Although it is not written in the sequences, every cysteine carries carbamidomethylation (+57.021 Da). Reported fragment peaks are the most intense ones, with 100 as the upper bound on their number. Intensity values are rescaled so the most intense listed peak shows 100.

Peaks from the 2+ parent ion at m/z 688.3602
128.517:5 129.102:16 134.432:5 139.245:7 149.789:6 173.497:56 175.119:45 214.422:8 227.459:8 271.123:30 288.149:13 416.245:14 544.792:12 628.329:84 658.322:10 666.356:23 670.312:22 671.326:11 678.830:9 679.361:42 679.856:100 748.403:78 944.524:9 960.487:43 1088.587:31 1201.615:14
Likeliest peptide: MRKPDGSTVTQR
Conf.: 90%
Mods: none; Calculated monoisotopic mass: 1374.7038 Da; Precursor error: +1.5 ppm; Share of listed intensity explained: 72%; Bond coverage: 4 of 11; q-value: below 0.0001; Species: Mus musculus; Order taken from the database: M1-R2, P4-D5, G6-Q11
Matched peaks: 175.119 y1, 271.123 b2-NH3, 288.149 b2, 416.245 b3, 544.792 y10²⁺, 628.329 b5, 679.361 precursor-H2O²⁺, 679.856 precursor-NH3²⁺, 748.403 y7, 960.487 y9, 1088.587 y10, 1201.615 b11

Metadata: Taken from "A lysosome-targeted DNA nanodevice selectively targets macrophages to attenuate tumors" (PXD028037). The sample was sourced from Mus musculus. Proteolytic enzyme: trypsin. Acquired on Orbitrap Fusion Lumos with HCD.